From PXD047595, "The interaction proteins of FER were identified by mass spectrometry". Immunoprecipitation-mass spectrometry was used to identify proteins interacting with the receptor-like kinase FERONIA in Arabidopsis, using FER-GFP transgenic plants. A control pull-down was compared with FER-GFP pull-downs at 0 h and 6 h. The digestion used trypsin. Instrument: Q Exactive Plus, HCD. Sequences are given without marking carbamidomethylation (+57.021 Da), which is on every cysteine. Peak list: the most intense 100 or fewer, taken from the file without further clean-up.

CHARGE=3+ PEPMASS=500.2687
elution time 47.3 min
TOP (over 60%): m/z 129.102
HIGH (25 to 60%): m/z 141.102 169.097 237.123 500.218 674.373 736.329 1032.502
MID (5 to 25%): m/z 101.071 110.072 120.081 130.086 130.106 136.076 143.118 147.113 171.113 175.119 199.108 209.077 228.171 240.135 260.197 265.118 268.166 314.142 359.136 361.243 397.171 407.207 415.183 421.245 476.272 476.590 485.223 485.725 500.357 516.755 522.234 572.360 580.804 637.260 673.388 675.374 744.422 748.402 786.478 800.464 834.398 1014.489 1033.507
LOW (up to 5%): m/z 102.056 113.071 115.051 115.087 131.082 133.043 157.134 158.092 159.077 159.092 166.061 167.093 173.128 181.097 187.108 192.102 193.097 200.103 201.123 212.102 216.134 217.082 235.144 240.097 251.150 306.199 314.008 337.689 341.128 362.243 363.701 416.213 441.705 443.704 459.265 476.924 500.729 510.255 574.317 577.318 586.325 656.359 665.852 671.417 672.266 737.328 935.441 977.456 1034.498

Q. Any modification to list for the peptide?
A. No, none.

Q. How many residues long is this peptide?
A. It contains 14 residues.

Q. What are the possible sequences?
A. APAVKPTCPTDTLK
Est. probability: 0.99

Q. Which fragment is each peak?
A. 147.113 y1, 260.197 y2, 361.243 y3, 476.272 y4, 577.318 y5, 674.373 y6, 337.689 y6^2, 834.398 y7, 935.441 y8, 1032.502 y9, 516.755 y9^2, 580.804 y10^2, 665.852 y12^2, 476.590 y13^3, 169.097 b2, 240.135 b3, 129.102 y1-18, 130.086 y1-17, 656.359 y6-18, 1014.489 y9-18, 141.102 a2, 268.166 int(PAV), 341.128 int(PTC-18), 359.136 int(PTC), 415.183 int(PTDT), 672.266 int(PTCPTD), 133.043 imm. C(cam), 130.106 y1-18 iso1, 362.243 y3 iso1, 476.924 y13^3 iso1, 675.374 y6 iso1, 1033.507 y9 iso1